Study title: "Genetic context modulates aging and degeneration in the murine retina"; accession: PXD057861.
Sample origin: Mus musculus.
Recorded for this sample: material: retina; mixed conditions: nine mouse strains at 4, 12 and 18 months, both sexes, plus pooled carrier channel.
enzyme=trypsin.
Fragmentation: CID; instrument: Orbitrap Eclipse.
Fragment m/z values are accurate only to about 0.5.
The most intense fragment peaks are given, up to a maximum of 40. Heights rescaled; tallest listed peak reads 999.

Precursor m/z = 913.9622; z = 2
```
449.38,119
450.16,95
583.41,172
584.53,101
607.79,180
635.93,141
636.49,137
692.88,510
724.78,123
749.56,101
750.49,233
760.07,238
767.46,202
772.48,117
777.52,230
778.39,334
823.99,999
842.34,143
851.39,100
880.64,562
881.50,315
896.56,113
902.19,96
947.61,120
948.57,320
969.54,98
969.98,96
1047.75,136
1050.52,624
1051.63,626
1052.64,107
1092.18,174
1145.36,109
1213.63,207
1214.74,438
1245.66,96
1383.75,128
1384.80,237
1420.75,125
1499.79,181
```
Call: [+304.2071]-YDPSIGIYGLDFY (prob. 0.99)
Modified residues: a TMTpro tag on the N-terminus | Monoisotopic mass: 1825.9099 Da | Source protein: Large ribosomal subunit protein uL5 (Rpl11, Q9CXW4) | Precursor neutral mass: 1825.910 Da | Termini: one end was not made by the enzyme | Order not fixed by the main ion series: Y1-D2, P3-S4, G6-I7, G9-L10, D11-Y13
Fragment ions: 583.41 -> b(2), 749.56 -> b(4)-H2O, 767.46 -> b(4), 777.52 -> y(6), 880.64 -> b(5), 881.50 -> b(5) isotope, 947.61 -> y(8), 1050.52 -> b(7), 1213.63 -> b(8), 1383.75 -> b(10)